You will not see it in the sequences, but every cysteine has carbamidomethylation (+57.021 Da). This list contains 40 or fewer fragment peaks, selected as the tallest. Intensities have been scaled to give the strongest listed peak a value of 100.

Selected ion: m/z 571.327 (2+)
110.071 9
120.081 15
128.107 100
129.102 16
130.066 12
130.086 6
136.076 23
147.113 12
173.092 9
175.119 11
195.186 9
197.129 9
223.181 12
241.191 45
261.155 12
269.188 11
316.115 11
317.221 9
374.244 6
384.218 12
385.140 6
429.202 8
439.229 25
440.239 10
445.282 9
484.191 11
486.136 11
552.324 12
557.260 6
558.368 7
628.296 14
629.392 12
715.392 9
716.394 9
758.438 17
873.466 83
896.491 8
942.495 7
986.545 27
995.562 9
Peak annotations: a1 128.107; y1-H2O 129.102; y1-NH3 130.086; y1 147.113; a2 241.191; b2 269.188; internal-DEA 316.115; y3 317.221; b3 384.218; internal-LDEA 429.202; y4 445.282; y5 558.368; y6 629.392; y7 758.438; y8 873.466; y9 986.545
Likeliest peptide: [Acetyl]-LLDEAIQAVK
Certainty: confident, 99%
Chemical formula: C51H88N12O17
Monoisotopic mass: 1140.6390 Da
Matched intensity: 59%
Residues the ladder does not order: A8-V9

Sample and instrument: The sample was prepared from Homo sapiens. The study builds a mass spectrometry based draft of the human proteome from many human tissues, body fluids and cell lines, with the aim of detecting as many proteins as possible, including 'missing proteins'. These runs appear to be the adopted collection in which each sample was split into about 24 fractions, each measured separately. For digestion, trypsin was used. Dissociation method: HCD.